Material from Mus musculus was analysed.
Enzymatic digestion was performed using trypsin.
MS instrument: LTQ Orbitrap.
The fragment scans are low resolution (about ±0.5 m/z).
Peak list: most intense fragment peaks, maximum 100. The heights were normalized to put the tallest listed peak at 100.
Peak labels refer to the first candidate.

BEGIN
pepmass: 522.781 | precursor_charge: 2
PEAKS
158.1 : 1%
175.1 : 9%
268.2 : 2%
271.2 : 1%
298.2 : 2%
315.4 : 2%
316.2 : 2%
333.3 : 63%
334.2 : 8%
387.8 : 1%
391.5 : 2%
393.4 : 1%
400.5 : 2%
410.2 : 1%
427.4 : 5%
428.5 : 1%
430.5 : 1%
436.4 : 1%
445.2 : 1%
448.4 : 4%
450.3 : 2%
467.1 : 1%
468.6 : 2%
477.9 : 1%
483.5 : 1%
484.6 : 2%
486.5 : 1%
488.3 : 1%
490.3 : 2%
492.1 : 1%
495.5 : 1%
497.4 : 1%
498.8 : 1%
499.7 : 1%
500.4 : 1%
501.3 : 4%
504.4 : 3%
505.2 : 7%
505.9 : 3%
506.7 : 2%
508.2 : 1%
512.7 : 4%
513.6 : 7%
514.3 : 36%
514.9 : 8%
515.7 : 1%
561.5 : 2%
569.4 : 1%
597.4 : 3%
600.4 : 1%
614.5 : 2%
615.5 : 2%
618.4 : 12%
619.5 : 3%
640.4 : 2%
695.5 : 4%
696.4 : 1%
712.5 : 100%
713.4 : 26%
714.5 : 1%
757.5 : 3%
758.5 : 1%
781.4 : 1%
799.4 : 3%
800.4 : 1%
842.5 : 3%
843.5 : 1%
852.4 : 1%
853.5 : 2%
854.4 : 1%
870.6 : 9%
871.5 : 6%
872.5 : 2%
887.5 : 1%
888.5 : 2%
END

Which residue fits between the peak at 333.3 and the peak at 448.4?
It works out to 115.1, which fits aspartate (D) (residue mass 115.0).

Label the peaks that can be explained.
m/z 175.1: y(1)
m/z 333.3: y(3)
m/z 448.4: y(4)
m/z 618.4: y(6)
m/z 888.5: y(8)
m/z 427.4: b(3)
m/z 597.4: b(5)
m/z 712.5: b(6)
m/z 799.4: b(7)
m/z 757.5: y(7)-NH3
m/z 695.5: b(6)-NH3
m/z 842.5: a(8)
m/z 870.6: b(8) or y(8)-H2O
m/z 514.3: parent-H2O(2+)
m/z 428.5: b(3) isotope
m/z 619.5: y(6) isotope
m/z 696.4: b(6)-NH3 isotope
m/z 713.4: b(6) isotope
m/z 758.5: y(7)-NH3 isotope
m/z 800.4: b(7) isotope

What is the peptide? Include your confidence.
[+57.0215]-VNRGLDSAR, very likely

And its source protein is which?
Coronin-1A (Coro1a, O89053), residues 406 to 414.

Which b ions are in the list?
b3, b5, b6 and b7.